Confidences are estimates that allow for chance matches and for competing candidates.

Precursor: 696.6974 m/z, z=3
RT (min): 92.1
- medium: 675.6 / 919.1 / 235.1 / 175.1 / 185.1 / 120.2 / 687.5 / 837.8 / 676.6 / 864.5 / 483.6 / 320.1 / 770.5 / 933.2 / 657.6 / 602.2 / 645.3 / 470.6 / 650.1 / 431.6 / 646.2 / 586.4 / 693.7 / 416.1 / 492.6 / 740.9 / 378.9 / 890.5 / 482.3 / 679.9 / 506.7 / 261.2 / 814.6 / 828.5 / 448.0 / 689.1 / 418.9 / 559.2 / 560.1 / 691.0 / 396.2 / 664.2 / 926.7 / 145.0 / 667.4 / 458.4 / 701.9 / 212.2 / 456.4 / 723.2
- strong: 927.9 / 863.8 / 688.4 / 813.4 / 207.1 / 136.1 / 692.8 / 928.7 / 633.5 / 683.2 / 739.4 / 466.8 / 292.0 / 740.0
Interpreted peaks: y1 at 175.1; y4 at 482.3; y7++ at 466.8; y10++ at 633.5; y11++ at 683.2; y12++ at 739.4; y13++ at 813.4; y14++ at 863.8; y16++ at 927.9; b2 at 235.1; b3 at 292.0; a2 at 207.1; imm F at 120.2; imm Y at 136.1
Candidate: AYGATFLVFADYMRPPIR
Est. probability: 99%
Modifications: none
Formula: C99H146N24O24S
Bond coverage: 10 of 17
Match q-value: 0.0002
Protein: Transketolase (tkt, A0AAX3WE77)
Residues: 451-468
Observed mass: 2087.070 Da
Order not shown by the fragments: A1-Y2, F9-D11, Y12-R14, P15-I17

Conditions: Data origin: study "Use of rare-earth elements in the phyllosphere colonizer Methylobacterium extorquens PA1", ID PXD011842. The sample comes from Methylorubrum extorquens PA1. Recorded for this sample: strain: PA1; material: bacterial cells; setting: in planta (Arabidopsis thaliana phyllosphere). Protease used: trypsin. How were the spectra acquired? On Orbitrap Fusion, using HCD. The fragment scans are low resolution (about ±0.5 m/z).